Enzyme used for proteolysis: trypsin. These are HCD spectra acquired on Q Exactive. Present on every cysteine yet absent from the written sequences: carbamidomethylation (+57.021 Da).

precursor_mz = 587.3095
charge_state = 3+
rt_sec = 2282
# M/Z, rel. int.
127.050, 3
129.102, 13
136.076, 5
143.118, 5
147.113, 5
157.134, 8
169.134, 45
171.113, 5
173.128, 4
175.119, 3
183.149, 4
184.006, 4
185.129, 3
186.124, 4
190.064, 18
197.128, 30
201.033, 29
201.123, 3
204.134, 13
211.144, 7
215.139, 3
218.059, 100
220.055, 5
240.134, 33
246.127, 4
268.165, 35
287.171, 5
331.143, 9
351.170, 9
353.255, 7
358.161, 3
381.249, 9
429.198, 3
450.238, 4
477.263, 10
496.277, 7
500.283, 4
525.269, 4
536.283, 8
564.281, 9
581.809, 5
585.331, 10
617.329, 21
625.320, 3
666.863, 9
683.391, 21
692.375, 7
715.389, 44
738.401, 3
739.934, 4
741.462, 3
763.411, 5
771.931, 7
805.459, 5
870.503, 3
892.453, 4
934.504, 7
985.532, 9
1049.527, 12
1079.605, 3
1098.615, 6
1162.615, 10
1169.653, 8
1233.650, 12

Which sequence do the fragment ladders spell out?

Precursor record: m/z 587.3095 | charge 3+ | neutral mass 1758.907 Da.

For the y series, read from the C-terminus and start from water plus a proton (19.018):
y1 147.113: +128.095 = K
y2 204.134: +57.021 = G
y3 351.170: +147.036 = M(+15.99)
y4 450.238: +99.068 = V
y5 564.281: +114.043 = N
y6 692.375: +128.094 = K
y7 805.459: +113.084 = L/I
y8 934.504: +129.045 = E
y9 1049.527: +115.023 = D
y10 1162.615: +113.088 = L/I
y11 1233.650: +71.035 = A
What is left from the last y ion to MH+: 526.26 = an unread stretch

Reading from the N-terminal end, the b series starts at a proton (1.007):
b2 218.059: +217.052 = possibly C(+57.02) + G (order not shown)
b3 331.143: +113.084 = L/I

The complement of y 1233.650 lies 196.13 from b 331.143: possibly P + V (order not shown)

Sequence with mass gaps: {217.052}L{196.13}ALDELKNVM[Oxidation]GK. Each L may be isoleucine.

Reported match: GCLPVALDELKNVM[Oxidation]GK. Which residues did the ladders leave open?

- GC[Carbamidomethyl]: calculated 217.052, observed 217.052
- PV: calculated 196.121, observed 196.13
Calculated mass 1758.901 Da; observed 1758.907 Da.

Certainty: secure, 99%
What each peak is:
* 147.113 = y1+
* 204.134 = y2+
* 351.170 = y3+
* 450.238 = y4+
* 564.281 = y5+
* 692.375 = y6+
* 805.459 = y7+
* 934.504 = y8+
* 1049.527 = y9+
* 525.269 = y9++
* 1162.615 = y10+
* 581.809 = y10++
* 1233.650 = y11+
* 617.329 = y11++
* 666.863 = y12++
* 715.389 = y13++
* 477.263 = y13+++
* 771.931 = y14++
* 218.059 = b2+
* 331.143 = b3+
* 129.102 = y1-H2O+
* 186.124 = y2-H2O+
* 287.171 = y3-CH4SO+
* 500.283 = y5-CH4SO+
* 741.462 = y7-CH4SO+
* 870.503 = y8-CH4SO+
* 985.532 = y9-CH4SO+
* 1098.615 = y10-CH4SO+
* 1169.653 = y11-CH4SO+
* 585.331 = y11-CH4SO++
* 683.391 = y13-CH4SO++
* 739.934 = y14-CH4SO++
* 763.411 = y14-NH3++
* 190.064 = a2+
* 143.118 = internal VA-CO
* 157.134 = internal AL-CO
* 169.134 = internal PV-CO
* 171.113 = internal VA
* 183.149 = internal LP-CO
* 185.129 = internal AL
* 197.128 = internal PV
* 211.144 = internal LP
* 268.165 = internal PVA
* 358.161 = internal LDE
* 381.249 = internal LPVA
* 429.198 = internal ALDE
* 496.277 = internal PVALD
* 625.320 = internal PVALDE